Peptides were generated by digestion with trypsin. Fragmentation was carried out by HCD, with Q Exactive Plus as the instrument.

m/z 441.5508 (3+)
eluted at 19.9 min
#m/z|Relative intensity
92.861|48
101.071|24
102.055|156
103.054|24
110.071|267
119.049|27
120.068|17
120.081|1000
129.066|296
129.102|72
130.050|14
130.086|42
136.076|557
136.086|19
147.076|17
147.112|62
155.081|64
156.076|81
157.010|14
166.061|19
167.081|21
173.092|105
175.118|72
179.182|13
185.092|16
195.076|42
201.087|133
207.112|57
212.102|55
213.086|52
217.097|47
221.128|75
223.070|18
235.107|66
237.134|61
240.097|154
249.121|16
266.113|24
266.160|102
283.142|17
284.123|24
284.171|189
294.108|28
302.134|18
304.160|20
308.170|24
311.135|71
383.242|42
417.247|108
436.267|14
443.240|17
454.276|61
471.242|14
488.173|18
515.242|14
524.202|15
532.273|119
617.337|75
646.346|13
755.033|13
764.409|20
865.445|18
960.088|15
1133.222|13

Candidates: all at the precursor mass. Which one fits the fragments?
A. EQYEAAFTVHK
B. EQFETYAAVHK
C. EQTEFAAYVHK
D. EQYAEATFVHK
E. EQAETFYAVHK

EQAETFYAVHK, labeled E. Counting the matched b and y ions gives 3 for A, 4 for B, 4 for C, 3 for D and 7 for E.

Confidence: 99%
What each peak is: immonium F = 120.081 | immonium Y = 136.076 | immonium H = 110.071 | y2 = 284.171 | a1 = 102.055 | b2-H2O = 240.097 | AE internal = 201.087 | AE-CO internal = 173.092 | y2-H2O = 266.160 | y5 = 617.337 | TF-CO internal = 221.128 | y1-H2O = 129.102 | b3-H2O = 311.135 | YA internal = 235.107 | y1 = 147.112 | y4 = 454.276 | VH internal = 237.134 | YA-CO internal = 207.112 | y1-NH3 = 130.086 | y3 = 383.242 | immonium Q = 101.071 | AET-H2O internal = 284.123 | AVH internal = 308.170 | y6 = 764.409 | AET internal = 302.134 | y7 = 865.445 | TF internal = 249.121 | y4-H2O = 436.267